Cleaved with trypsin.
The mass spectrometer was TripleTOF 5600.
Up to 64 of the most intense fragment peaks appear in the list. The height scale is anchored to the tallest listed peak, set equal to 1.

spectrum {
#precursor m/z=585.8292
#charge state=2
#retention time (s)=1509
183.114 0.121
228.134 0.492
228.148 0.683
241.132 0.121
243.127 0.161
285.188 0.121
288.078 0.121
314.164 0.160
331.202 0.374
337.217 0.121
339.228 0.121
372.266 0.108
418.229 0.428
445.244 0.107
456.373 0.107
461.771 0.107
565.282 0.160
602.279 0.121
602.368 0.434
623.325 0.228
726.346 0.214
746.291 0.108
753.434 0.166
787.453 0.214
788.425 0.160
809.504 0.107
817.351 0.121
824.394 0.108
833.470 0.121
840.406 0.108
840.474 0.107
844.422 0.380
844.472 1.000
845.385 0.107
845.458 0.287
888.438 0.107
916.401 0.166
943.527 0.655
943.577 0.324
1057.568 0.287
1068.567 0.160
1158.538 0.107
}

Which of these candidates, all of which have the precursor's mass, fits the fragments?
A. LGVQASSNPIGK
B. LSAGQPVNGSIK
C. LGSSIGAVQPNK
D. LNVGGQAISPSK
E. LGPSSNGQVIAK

D - LNVGGQAISPSK. Ion types: b and y; matched: 1 for A, 2 for B, 1 for C, 10 for D and 2 for E.

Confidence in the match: 0.99
Ions assigned: 844.472 = y9, 943.527 = y10, 228.134 = b2, 602.368 = y6, 418.229 = y4, 331.202 = y3, 1057.568 = y11, 623.325 = b7-NH3, 787.453 = y8, 753.434 = b8, 314.164 = y3-NH3, 840.474 = b9